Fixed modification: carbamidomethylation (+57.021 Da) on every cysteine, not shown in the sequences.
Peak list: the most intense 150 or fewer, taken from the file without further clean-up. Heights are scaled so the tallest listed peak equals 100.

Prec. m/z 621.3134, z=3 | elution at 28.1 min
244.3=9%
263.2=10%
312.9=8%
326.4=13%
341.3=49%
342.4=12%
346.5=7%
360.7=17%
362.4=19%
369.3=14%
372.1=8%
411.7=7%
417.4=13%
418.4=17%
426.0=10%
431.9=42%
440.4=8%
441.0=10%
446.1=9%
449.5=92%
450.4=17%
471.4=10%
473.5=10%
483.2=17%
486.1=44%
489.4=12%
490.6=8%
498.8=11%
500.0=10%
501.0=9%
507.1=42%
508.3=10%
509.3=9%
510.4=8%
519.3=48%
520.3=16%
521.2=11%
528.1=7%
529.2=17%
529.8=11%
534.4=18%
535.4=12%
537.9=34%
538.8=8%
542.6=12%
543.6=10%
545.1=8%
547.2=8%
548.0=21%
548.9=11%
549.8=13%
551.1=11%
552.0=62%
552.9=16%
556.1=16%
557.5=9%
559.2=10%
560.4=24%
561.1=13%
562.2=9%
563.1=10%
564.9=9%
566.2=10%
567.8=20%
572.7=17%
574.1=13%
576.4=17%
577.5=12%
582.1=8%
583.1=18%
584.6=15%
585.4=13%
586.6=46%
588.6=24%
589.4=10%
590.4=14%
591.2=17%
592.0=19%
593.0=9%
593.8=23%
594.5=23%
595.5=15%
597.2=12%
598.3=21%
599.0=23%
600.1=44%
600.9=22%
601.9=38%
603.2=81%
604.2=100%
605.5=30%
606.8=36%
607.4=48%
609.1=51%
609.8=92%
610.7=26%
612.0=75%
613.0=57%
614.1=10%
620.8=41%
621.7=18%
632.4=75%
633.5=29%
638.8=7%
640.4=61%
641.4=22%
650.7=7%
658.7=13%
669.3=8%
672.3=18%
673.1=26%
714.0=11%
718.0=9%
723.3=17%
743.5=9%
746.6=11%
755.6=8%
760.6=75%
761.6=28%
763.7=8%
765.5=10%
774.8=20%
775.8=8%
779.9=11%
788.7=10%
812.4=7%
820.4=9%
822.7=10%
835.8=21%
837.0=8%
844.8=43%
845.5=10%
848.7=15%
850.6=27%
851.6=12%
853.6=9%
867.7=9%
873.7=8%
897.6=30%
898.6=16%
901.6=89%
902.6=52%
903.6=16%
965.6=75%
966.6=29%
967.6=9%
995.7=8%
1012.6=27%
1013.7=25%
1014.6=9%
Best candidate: GSR(me)GPGNPLDHQITNER 0.99
Precursor error: -0.4 ppm; Bonds covered: 11 of 16; Protein: Melanoma inhibitory activity protein 2 (MIA2, Q96PC5); Location: 1166-1182
Identified fragments: 369.3 -> b8^2, 372.1 -> b4, 418.4 -> y3, 426.0 -> b9^2, 449.5 -> y7^2, 507.1 -> y8^2, 519.3 -> y4, 520.3 -> y4 iso1, 552.0 -> b11^2, 612.0 -> y10^2, 632.4 -> y5, 633.5 -> y5 iso1, 640.4 -> b7, 641.4 -> b7 iso1, 669.3 -> y11^2, 760.6 -> y6, 761.6 -> y6 iso1, 844.8 -> b16^2, 897.6 -> y7, 898.6 -> y7 iso1, 965.6 -> b10, 966.6 -> b10 iso1, 995.7 -> y8-17, 1012.6 -> y8

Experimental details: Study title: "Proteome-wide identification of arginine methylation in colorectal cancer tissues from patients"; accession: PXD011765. The sample under study is from Homo sapiens. Sample conditions: material: colon tumour tissue, pooled from 10 patients; clinical group: colorectal cancer stage II and III. Protein digestion was performed with trypsin. Acquisition details: instrument LTQ Orbitrap Velos, fragmentation CID. Fragments were measured at unit resolution, so match them within 0.5 m/z.